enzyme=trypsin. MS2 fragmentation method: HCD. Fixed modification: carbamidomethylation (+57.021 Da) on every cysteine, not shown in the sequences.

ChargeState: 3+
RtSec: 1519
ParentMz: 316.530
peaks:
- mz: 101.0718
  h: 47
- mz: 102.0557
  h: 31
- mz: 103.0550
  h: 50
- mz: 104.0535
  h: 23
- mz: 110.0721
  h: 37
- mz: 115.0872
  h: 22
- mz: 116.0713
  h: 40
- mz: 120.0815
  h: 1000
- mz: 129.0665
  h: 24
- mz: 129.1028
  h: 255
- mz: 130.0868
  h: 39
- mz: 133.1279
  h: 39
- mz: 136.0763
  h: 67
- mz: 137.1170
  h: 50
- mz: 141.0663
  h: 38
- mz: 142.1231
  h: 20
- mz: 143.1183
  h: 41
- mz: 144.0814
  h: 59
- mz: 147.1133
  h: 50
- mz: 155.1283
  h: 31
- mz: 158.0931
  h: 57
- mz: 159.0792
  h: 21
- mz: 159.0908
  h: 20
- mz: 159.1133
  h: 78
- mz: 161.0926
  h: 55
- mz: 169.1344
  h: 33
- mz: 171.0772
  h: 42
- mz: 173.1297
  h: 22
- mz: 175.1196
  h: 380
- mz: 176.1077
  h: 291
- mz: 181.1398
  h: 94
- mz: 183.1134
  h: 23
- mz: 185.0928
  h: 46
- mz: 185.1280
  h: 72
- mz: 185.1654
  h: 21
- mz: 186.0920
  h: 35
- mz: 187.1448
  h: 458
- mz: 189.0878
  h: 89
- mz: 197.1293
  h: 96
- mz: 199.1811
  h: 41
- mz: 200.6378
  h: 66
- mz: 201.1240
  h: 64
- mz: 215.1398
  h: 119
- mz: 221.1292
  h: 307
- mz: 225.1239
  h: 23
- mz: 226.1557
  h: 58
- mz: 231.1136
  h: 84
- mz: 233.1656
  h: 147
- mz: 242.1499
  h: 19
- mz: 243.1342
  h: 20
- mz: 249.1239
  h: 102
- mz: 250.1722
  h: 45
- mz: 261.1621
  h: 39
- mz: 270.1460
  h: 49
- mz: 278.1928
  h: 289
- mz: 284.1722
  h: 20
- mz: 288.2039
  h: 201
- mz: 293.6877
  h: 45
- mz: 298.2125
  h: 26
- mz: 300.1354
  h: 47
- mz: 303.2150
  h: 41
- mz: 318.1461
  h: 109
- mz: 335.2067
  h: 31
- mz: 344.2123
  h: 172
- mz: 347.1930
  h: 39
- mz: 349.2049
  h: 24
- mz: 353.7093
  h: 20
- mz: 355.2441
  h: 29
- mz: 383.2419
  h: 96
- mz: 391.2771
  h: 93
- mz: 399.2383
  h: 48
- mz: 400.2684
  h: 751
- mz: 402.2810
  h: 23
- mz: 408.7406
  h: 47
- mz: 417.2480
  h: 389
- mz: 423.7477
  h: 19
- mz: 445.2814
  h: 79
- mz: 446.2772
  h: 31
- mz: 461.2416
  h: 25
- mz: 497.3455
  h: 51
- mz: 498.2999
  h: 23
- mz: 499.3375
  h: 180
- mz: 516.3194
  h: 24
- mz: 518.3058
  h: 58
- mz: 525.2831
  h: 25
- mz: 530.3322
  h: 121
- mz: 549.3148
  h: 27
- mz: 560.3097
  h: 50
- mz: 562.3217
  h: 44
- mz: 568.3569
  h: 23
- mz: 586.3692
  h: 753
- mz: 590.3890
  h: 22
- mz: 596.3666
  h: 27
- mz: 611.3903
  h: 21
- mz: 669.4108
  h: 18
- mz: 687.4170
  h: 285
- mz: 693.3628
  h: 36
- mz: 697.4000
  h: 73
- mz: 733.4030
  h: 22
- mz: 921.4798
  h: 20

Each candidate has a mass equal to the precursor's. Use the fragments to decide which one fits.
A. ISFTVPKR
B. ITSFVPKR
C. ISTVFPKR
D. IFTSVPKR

Answer: D

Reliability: firm
Labelled peaks: {"175.12": "y1", "303.22": "y2", "400.27": "y3", "200.64": "y3 2+", "499.34": "y4", "250.17": "y4 2+", "586.37": "y5", "293.69": "y5 2+", "687.42": "y6", "344.21": "y6 2+", "261.16": "b2", "158.09": "y1-NH3", "383.24": "y3-NH3", "568.36": "y5-H2O", "669.41": "y6-H2O", "335.21": "y6-H2O 2+", "408.74": "y7-H2O 2+", "233.17": "a2", "161.09": "int. TS-CO", "169.13": "int. VP-CO", "171.08": "int. TS-H2O", "189.09": "int. TS", "197.13": "int. VP", "221.13": "int. FT-CO", "226.16": "int. PK", "231.11": "int. FT-H2O", "249.12": "int. FT", "120.08": "imm F"}